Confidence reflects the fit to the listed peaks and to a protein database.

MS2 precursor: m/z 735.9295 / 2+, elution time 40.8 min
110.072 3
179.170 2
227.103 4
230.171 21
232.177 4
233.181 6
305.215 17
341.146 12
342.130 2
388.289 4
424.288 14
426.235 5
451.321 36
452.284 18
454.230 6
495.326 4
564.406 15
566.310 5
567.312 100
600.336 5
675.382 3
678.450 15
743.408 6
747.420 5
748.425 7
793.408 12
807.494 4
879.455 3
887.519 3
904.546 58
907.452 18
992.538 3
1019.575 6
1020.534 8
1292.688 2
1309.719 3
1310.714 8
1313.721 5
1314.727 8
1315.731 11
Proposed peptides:
1. [TMTpro]-FDPENIK[TMTpro] (confidence 99%)
Formula: C55[13C]14H109N11[15N]4O19; Mass error: +4.7 ppm; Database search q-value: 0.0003; Measured neutral mass: 1469.844 Da; Residues the ladder does not order: none
Labelled peaks: 227.103 [int PE], 305.215 [cleaved tag], 341.146 [int PEN], 342.130 [int DPE], 424.288 [a1], 451.321 [y1], 452.284 [b1], 454.230 [int PENI], 564.406 [y2], 567.312 [b2], 678.450 [y3], 793.408 [b4], 807.494 [y4], 879.455 [a5], 887.519 [y5-NH3], 904.546 [y5], 907.452 [b5], 992.538 [a6], 1019.575 [y6], 1020.534 [b6]

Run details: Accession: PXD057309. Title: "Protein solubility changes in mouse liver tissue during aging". The sample analysed here came from Mus musculus. Recorded for this sample: run type: fraction series; material: liver; fraction: 40. Digestion protease: trypsin. Acquisition details: instrument Orbitrap Exploris 480, fragmentation HCD.